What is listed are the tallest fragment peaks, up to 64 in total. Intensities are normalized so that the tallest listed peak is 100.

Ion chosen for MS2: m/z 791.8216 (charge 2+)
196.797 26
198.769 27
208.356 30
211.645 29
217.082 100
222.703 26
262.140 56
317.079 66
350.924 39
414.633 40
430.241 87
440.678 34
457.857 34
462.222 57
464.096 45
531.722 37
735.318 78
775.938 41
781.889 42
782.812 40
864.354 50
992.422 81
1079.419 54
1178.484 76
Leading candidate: TDTSDAQEDSAAEDK
Reliability: very strong
Mods: none
Theoretical neutral mass: 1581.6278 Da
Error: +0.5 ppm
Share of listed intensity explained: 45%
Cleavages seen: 7 of 14
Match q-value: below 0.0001
Protein: E3 ubiquitin-protein ligase DZIP3 (Dzip3, Q7TPV2)
Residues: 706-720
Species: Mus musculus
Precursor neutral mass: 1581.629 Da
Order not shown by the fragments: T1-D2, T3-S4, D5-A6, D9-A11, A12-E13, D14-K15
Annotation: y2 = 262.140; y4 = 462.222; y7 = 735.318; y8 = 864.354; y9 = 992.422; y11 = 1178.484; b2 = 217.082; precursor-H2O 2+ = 782.812

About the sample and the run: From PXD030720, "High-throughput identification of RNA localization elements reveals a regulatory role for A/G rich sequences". Sample origin: Mus musculus. Recorded for this sample: material: RNA pull-down eluate from differentiated neuronal cell lysate; extract: desthiobiotinylated RNA affinity purification. Proteins were digested with trypsin. What were the spectra measured on? Q Exactive HF. Fragment m/z values are singly charged equivalents where a charge could be assigned, and as recorded otherwise.